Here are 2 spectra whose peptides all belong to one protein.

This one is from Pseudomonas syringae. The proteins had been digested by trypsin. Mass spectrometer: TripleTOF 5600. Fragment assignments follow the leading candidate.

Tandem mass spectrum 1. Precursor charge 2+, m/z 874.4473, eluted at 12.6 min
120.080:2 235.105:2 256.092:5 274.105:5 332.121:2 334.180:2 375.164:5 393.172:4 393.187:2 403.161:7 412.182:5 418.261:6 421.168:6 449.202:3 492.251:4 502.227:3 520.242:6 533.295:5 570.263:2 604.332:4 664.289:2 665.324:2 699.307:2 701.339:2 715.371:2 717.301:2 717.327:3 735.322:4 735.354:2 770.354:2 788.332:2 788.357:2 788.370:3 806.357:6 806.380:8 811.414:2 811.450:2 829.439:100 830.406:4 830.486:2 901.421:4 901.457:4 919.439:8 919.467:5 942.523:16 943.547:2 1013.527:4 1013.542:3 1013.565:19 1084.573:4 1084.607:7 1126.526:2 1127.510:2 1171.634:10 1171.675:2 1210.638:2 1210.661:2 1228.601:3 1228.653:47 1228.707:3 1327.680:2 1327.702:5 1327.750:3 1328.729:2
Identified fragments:
418.261	y4
533.295	y5 +D
604.332	y6 +A
829.439	y8 +PQ
942.523	y9 +I
1013.565	y10 +A
1084.607	y11 +A
1171.634	y12 +S
1228.653	y13 +G
1327.702	y14 +V
274.105	b3 +ADS
421.168	b4 +F
520.242	b5 +V
664.289	b7 +GS
735.322	b8 +A
806.357	b9 +A
919.439	b10 +I
715.371	y7-NH3
1210.638	y13-H2O
830.406	y17-NH3(2+)
256.092	b3-H2O
403.161	b4-H2O
502.227	b5-H2O
717.327	b8-H2O
788.357	b9-H2O
901.457	b10-H2O
235.105	internal SF
412.182	internal PQAD
449.202	internal DSFV
120.080	imm F
Candidate: ADSFVGSAAIPQADGTLK
Reliability: 0.99

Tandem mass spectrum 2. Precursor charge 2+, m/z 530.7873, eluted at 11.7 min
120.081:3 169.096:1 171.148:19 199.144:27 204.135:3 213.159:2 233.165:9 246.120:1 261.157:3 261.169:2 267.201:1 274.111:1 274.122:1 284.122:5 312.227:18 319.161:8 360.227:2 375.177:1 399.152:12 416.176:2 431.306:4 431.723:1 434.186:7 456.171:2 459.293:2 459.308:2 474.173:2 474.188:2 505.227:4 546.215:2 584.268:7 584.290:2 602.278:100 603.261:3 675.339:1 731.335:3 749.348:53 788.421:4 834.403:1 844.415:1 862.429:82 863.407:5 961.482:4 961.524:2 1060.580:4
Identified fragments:
204.135	y2 +GK
319.161	y3 +D
434.186	y4 +D
505.227	y5 +A
602.278	y6 +P
749.348	y7 +F
375.177	y7(2+)
862.429	y8 +L
431.723	y8(2+)
961.482	y9 +V
199.144	b2 +VV
312.227	b3 +L
459.293	b4 +F
416.176	y4-H2O
584.268	y6-H2O
731.335	y7-H2O
844.415	y8-H2O
171.148	a2
169.096	internal PA
213.159	internal VL
233.165	internal LF-CO
261.157	internal LF
284.122	internal PAD
360.227	internal VLF
399.152	internal PADD
456.171	internal PADDG
120.081	imm F
Candidate: VVLFPADDGK
Reliability: 0.99

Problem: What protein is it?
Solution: Rhs family protein (YA0595_22080, A0AAW4E4Y5).

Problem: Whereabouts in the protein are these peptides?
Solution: ADSFVGSAAIPQADGTLK (76-93), VVLFPADDGK (176-185).

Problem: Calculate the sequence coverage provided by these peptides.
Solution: 28 of 201 residues, which is 14%.